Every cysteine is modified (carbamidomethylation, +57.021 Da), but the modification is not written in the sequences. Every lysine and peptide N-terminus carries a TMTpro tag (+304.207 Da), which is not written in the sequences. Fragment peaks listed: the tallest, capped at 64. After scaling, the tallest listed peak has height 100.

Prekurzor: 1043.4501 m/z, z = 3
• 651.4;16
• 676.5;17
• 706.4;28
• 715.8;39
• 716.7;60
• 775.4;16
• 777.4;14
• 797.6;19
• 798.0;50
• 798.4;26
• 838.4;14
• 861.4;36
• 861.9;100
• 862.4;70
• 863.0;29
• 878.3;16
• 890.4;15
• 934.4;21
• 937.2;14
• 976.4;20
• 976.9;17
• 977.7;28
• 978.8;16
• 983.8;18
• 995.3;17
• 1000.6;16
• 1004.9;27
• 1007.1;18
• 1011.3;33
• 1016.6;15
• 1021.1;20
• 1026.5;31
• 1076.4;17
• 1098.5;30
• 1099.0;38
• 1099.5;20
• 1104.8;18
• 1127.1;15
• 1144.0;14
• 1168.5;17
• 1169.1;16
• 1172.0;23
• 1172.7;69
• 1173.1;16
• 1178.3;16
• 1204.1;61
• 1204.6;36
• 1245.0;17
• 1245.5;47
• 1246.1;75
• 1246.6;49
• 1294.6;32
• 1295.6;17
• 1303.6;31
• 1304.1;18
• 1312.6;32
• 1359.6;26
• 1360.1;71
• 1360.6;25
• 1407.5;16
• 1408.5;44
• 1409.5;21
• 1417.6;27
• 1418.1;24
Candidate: YRVDFQGMEYQGGDDEFFDLDDY [good, 90%]
Mods: only the fixed ones; Formula: C134[13C]7H191N29[15N]2O48S; Monoisotopic mass: 3127.3354 Da; Error: -2.2 ppm; Cleavages seen: 9 of 22; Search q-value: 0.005
Matched peaks: 1245.5 b18++, 715.8 b9++, 861.4 b11++, 1098.5 b16++, 706.4 b3-NH3, 1172.0 b17++, 934.4 y7, 976.4 b14++, 797.6 b10++, 1407.5 y12, 1178.3 y9, 651.4 b8++, 838.4 b4

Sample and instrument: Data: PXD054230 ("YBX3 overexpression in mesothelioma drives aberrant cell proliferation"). The sample analysed here came from Homo sapiens. OOPS (AGPC phase partition) interfaces and inputs solubilised in RapiGest, reduced, alkylated, trypsin digested, TMTpro labelled, high-pH reverse-phase fractionated; nano-LC C18 on Orbitrap Eclipse, DDA with TMT MS2/MS3. The sample: material: cultured cells; mixed conditions: mesothelioma patient-derived cell lines 7T, 8T, 13T and healthy primary control cells. Proteins were subjected to digestion with trypsin. Which fragmentation method? CID. Expect fragment mass errors of up to 0.5 m/z.